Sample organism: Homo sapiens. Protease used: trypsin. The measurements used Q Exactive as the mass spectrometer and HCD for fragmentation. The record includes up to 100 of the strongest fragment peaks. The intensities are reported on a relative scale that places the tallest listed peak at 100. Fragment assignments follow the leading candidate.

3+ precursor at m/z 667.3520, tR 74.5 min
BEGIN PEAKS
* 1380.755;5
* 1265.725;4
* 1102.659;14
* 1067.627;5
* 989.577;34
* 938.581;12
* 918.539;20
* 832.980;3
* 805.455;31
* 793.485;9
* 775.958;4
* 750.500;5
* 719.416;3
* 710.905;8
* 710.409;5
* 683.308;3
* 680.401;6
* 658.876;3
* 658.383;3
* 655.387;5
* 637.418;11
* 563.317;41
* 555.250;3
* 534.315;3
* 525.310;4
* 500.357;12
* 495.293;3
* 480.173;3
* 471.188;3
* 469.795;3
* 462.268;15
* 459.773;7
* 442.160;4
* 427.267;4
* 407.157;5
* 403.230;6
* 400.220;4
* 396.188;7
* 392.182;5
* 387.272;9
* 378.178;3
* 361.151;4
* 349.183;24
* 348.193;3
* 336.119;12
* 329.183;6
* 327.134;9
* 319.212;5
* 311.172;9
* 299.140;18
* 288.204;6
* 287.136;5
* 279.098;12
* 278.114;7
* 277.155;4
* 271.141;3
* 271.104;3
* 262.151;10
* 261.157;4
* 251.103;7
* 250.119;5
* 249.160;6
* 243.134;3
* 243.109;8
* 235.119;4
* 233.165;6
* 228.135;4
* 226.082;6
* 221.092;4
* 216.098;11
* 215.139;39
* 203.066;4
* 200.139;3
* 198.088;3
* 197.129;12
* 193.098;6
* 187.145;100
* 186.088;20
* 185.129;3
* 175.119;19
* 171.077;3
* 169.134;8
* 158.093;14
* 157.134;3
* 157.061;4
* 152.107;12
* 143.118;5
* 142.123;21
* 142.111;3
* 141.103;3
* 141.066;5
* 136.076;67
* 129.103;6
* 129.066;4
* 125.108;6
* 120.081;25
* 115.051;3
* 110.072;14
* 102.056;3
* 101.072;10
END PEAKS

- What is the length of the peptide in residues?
  It has 17 residues.

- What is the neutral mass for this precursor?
  Applying (m/z − 1.00728) × 3 yields 1999.034 Da.

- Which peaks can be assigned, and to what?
  y1 +R at 175.119; y2 +S at 262.151; y3 +S at 349.183; y4 +L at 462.268; y5 +T at 563.317; y6 +K[GG] at 805.455; y6(2+) at 403.230; y7 +L at 918.539; y7(2+) at 459.773; y8 +A at 989.577; y8(2+) at 495.293; y9 +L at 1102.659; y10 +Y at 1265.725; y11 +D at 1380.755; b2 +LT at 215.139; b3 +N at 329.183; b4 +A at 400.220; y1-NH3 at 158.093; b2-H2O at 197.129; b3-H2O at 311.172; a2 at 187.145; AG-CO internal at 101.072; AG internal at 129.066; LA-CO internal at 157.134; LA internal at 185.129; NA internal at 186.088; GY-CO internal at 193.098; TN-H2O internal at 198.088; TN internal at 216.098; GY internal at 221.092; NAG internal at 243.109; YL-CO internal at 249.160; YD-CO internal at 251.103; YL internal at 277.155; YD internal at 279.098; TNA internal at 287.136; GYD internal at 336.119; YLA internal at 348.193; DYL internal at 392.182; AGYD internal at 407.157; ALK[GG] internal at 427.267; YDY internal at 442.160; YDYL internal at 555.250; Y immonium at 136.076

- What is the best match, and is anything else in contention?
  LTNAGYDYLALK[GG]TLSSR
Est. probability: 0.99

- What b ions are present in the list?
  b2, b3 and b4.

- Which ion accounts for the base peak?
  m/z 187.145 is due to a2, that is, the first 2 residues (LT), charge 1+, minus CO.

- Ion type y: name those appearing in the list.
  y1, y2, y3, y4, y5, y6, y7, y8, y9, y10 and y11.